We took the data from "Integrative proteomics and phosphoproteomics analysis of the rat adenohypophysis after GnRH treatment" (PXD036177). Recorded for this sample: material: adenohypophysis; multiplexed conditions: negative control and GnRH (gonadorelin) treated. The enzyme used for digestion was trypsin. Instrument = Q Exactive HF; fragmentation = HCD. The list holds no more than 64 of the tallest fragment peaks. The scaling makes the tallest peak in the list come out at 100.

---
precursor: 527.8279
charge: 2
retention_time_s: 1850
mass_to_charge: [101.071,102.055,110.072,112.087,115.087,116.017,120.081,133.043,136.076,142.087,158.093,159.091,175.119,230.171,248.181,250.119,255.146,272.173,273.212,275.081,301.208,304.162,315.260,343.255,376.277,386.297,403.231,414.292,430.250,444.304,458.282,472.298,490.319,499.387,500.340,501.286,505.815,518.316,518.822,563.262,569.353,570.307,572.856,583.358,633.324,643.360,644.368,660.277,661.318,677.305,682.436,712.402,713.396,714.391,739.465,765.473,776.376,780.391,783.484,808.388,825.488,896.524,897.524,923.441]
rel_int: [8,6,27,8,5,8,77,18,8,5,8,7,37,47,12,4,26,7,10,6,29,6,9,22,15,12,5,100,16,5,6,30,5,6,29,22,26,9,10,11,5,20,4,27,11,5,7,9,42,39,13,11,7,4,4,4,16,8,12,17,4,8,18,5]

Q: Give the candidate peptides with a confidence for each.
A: [TMT6plex]-LEPLTPR - secure

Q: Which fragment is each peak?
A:
175.119	y1
272.173	y2
583.358	y5
712.402	y6
343.255	b1
472.298	b2
569.353	b3
682.436	b4
783.484	b5
158.093	y1-NH3
255.146	y2-NH3
765.473	b5-H2O
315.260	a1
444.304	a2
518.822	prec-H2O 2+
102.055	immonium E
112.087	immonium R-NH3
230.171	tag ion

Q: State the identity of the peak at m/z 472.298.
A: For m/z 472.298, the assignment is b2: the first 2 residues (LE), charge 1+.

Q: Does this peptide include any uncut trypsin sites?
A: Missed cleavages: none.

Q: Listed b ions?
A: b1, b2, b3, b4 and b5.